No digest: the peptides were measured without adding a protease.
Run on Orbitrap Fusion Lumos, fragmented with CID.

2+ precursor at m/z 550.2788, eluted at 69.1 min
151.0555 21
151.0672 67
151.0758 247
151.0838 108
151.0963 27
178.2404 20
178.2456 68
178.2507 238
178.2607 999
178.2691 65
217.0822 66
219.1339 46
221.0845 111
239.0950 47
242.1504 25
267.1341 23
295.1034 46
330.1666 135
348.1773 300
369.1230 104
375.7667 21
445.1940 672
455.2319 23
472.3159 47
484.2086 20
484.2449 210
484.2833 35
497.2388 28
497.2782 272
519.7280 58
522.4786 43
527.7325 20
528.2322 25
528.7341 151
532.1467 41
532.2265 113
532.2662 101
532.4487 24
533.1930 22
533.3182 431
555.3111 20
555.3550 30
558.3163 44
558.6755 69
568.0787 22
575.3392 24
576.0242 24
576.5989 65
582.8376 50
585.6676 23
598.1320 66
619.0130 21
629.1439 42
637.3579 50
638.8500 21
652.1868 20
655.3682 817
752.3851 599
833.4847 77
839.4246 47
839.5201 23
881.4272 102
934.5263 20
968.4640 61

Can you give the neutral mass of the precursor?
1098.543 Da, where the mass equals 2 times (m/z − 1.00728).

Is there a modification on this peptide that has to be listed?
No, none.

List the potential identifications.
SELDPPIESL - 0.99

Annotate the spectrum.
217.0822 (b2), 219.1339 (y2), 330.1666 (b3), 348.1773 (y3), 445.1940 (b4), 558.3163 (y5), 637.3579 (y6-18), 655.3682 (y6), 752.3851 (b7), 881.4272 (b8), 968.4640 (b9)

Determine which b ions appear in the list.
b2, b3, b4, b7, b8 and b9.

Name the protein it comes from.
Ras and Rab interactor 2 (RIN2, Q8WYP3), residues 572 to 581.

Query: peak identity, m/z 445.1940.
The m/z 445.1940 peak is b4, meaning the first 4 residues (SELD), charge 1+.

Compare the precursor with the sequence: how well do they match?
Expected m/z 550.2795; deviation -1.3 ppm.